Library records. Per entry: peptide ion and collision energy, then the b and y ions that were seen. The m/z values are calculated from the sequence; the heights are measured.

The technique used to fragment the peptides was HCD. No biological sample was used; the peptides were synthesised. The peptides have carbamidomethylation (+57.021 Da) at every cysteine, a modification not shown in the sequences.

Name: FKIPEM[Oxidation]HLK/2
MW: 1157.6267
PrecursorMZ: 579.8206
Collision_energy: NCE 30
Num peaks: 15
147.113 4 y1
260.197 2 y2
276.171 57 b2
385.697 5 y6^2+
389.255 48 b3
397.256 3 y3
442.239 3 y7^2+
450.226 1 b7^2+
506.286 5 y8^2+
544.291 4 y4
673.334 3 y5
770.387 100 y6
883.471 34 y7
899.444 2 b7
1012.528 2 b8

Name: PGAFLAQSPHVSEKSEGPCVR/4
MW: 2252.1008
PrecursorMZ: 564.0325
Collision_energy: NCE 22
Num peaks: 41
155.081 39 b2
175.119 6 y1
226.119 52 b3
266.139 4 y4^2+
294.650 7 y5^2+
373.187 34 b4
402.687 14 y7^2+
462.226 5 y12^3+
466.735 3 y8^2+
483.921 3 b14^3+
486.271 28 b5
494.577 33 y13^3+
503.759 13 b10^2+
512.932 5 b15^3+
523.588 20 y14^3+
531.271 18 y4
555.946 40 b16^3+
557.308 11 b6
566.274 28 y15^3+
574.772 19 y10^2+
574.953 12 b17^3+
588.292 33 y5
589.953 100 y16^3+
624.306 13 y11^2+
627.648 77 y17^3+
661.330 7 b13^2+
676.670 76 y18^3+
685.367 7 b7
692.836 6 y12^2+
693.670 4 b20^3+
700.349 42 y19^3+
717.335 9 y6
719.357 66 y20^3+
725.378 14 b14^2+
741.362 20 y13^2+
772.399 7 b8
784.878 17 y14^2+
804.367 6 y7
848.907 17 y15^2+
884.426 23 y16^2+
940.968 5 y17^2+

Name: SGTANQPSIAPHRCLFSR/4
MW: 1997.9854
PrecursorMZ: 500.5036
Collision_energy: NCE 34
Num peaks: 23
145.061 7 b2
175.119 20 y1
246.108 5 b3
317.146 3 b4
358.187 9 y8^3+
381.866 3 y9^3+
409.219 3 y3
419.721 4 y6^2+
431.188 5 b5
480.922 11 y12^3+
488.251 9 y7^2+
536.777 80 y8^2+
572.296 52 y9^2+
585.302 4 y15^3+
628.838 43 y10^2+
659.337 3 b13^2+
672.354 53 y11^2+
682.334 4 y5
720.880 100 y12^2+
784.909 6 y13^2+
838.435 2 y6
841.931 3 y14^2+
869.428 3 b16^2+